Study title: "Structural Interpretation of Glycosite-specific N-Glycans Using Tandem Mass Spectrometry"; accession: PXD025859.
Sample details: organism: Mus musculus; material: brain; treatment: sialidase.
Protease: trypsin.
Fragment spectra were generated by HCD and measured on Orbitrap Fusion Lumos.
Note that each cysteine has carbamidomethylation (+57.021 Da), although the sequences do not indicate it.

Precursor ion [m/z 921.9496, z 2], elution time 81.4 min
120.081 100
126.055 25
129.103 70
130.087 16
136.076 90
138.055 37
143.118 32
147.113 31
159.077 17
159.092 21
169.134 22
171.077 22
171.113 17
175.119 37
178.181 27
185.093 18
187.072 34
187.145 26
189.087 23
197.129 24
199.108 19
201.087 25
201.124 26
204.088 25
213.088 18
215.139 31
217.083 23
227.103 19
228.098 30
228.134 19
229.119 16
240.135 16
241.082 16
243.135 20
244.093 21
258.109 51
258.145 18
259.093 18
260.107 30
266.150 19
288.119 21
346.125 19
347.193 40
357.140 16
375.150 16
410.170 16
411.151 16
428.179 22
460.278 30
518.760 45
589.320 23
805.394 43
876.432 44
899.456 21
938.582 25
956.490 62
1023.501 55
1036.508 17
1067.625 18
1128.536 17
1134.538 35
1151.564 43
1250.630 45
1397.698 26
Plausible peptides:
- STGEAFVQFASQ[Deamidated]EIAEK: 98%
Chemical formula: C81H123N19O30
Calculated monoisotopic mass: 1841.8683 Da
Precursor mass error: +8.9 ppm
Cleavages seen: 12 of 16
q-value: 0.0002
Stretches of unproven order: S1-T2, G3-E4, S11-Q12, A15-E16
Matched peaks:
- immonium F, 120.081
- y1-H2O, 129.103
- y1-NH3, 130.087
- y1, 147.113
- b2-H2O, 171.077
- b2, 189.087
- b3-H2O, 228.098
- int GEA, 258.109
- y2-H2O, 258.145
- int TGE, 288.119
- int SQ[Deamidated]E, 346.125
- y3, 347.193
- b4-H2O, 357.140
- b4, 375.150
- b5-H2O, 428.179
- y4, 460.278
- y5, 589.320
- y7, 805.394
- y8, 876.432
- y9, 1023.501
- y10-NH3, 1134.538
- y10, 1151.564
- y11, 1250.630
- y12, 1397.698